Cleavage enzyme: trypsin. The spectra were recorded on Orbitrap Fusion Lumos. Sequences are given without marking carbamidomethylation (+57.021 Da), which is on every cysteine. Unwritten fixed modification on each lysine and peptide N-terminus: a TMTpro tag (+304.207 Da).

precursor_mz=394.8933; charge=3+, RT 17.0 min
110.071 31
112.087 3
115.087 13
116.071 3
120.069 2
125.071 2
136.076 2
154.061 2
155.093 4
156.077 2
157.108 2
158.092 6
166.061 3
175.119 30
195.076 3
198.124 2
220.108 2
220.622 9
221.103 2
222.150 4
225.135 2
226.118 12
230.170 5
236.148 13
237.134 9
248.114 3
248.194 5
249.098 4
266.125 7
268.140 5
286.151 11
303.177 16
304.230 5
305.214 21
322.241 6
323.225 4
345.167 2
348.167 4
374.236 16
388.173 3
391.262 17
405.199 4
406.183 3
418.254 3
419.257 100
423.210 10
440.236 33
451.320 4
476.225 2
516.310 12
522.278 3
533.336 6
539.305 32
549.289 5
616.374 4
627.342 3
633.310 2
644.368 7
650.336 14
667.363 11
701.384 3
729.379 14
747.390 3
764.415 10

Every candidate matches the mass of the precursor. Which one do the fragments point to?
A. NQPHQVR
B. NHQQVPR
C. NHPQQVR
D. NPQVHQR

D fits best.

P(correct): 99%
Identified fragments: imm. H 110.071, imm. R-17 112.087, y1-18 157.108, y1-17 158.092, y1 175.119, int. PQ-28 198.124, y3^2 220.622, int. PQ 226.118, int. VH 237.134, int. HQ 266.125, y2-17 286.151, y2 303.177, intact tag 305.214, a1 391.262, b1 419.257, y3-17 423.210, y3 440.236, b2 516.310, y4-17 522.278, y4 539.305, a3 616.374, b3-17 627.342, b3 644.368, y5-17 650.336, y5 667.363, y6-17 747.390, y6 764.415